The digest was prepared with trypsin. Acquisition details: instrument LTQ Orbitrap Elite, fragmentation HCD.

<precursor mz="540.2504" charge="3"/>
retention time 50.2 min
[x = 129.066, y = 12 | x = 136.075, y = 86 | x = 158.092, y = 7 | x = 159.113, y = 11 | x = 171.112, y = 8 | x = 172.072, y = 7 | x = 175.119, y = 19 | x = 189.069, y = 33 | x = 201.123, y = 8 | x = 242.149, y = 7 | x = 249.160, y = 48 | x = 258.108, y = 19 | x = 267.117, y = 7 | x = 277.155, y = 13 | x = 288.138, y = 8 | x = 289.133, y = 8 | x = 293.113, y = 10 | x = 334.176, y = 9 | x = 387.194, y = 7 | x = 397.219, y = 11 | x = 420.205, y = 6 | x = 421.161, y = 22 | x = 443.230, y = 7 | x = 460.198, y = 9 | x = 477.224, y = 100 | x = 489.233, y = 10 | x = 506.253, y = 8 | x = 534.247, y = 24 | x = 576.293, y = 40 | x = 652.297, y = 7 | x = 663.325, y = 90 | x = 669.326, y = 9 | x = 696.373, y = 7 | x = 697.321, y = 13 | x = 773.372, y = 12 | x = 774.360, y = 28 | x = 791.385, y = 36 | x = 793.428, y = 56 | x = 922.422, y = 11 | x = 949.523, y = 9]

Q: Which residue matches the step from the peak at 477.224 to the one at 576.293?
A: The peaks are 99.069 apart, matching valine (V) with residue mass 99.068.

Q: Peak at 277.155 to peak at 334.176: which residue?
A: gap=57.021; residue=glycine (G); residue mass=57.021

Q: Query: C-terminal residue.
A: Arginine, i.e. R.

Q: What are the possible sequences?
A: YLGAEYMQSVGNMR, 99%

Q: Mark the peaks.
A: 477.224: y4, 663.325: y6, 136.075: imm Y, 249.160: a2, 576.293: y5, 791.385: y7, 774.360: y7-NH3, 258.108: GAE internal, 175.119: y1, 697.321: b6, 277.155: b2, 129.066: GA internal, 773.372: y7-H2O, 922.422: y8, 293.113: EY internal, 334.176: b3, 460.198: y4-NH3, 669.326: a6, 289.133: y2-NH3, 171.112: LG internal, 172.072: GN internal, 242.149: LGA internal, 387.194: y7-H2O²⁺, 158.092: y1-NH3, 420.205: y3
Apparently also in the isolation window: MGVPYC[Carbamidomethyl]IIK/2 at m/z 540.78, with 189.069: b2, 288.138: b3, 696.373: y5, 793.428: y6, 949.523: y8